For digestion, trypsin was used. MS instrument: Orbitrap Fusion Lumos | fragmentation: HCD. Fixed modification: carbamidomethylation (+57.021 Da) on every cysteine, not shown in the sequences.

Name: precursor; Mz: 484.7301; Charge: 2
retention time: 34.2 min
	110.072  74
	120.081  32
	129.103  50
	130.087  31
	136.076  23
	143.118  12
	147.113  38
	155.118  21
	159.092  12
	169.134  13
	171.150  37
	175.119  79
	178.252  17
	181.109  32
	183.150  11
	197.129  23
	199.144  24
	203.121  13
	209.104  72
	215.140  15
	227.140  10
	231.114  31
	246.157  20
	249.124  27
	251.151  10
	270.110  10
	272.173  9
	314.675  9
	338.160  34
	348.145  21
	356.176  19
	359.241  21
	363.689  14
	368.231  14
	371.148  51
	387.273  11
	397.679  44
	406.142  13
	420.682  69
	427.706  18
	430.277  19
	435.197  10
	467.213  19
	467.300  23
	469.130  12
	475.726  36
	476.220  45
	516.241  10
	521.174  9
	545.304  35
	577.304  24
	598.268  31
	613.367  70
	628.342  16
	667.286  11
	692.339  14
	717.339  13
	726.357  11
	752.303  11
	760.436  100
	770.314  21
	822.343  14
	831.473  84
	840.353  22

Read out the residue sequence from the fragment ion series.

The precursor at m/z 484.7301 with charge 2+ has a neutral mass of 967.446 Da.

Starting from water plus a proton (19.018), the y series reads from the C-terminus:
y1 175.119: +156.101 = R
y2 246.157: +71.038 = A
y3 359.241: +113.084 = L/I
y4 430.277: +71.036 = A
y5 545.304: +115.027 = D
y6 692.339: +147.035 = M(+15.99)
Intact peptide (MH+) less the final y ion: 276.11 = possibly E + F

Sequence with mass gaps: [276.11 Da]M(+15.99)DALAR. Read L as L or I.

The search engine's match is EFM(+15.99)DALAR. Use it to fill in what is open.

Gap 276.11 -> EF (276.111)
Its calculated mass is 967.443 Da, and the precursor gives 967.446.

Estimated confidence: 0.99
Fragment annotation: 175.119 -> y1, 476.220 -> precursor-NH3++, 475.726 -> precursor-H2O++, 545.304 -> y5, 338.160 -> y6-NH3++, 120.081 -> immonium F, 249.124 -> a2, 359.241 -> y3, 246.157 -> y2, 430.277 -> y4, 628.342 -> y6-CH4SO, 692.339 -> y6, 406.142 -> b3-H2O, 521.174 -> b4-H2O
Apparently also in the isolation window: HAFPELVR (2+), giving 209.104 -> b2, 387.273 -> y3, 613.367 -> y5, 760.436 -> y6, 831.473 -> y7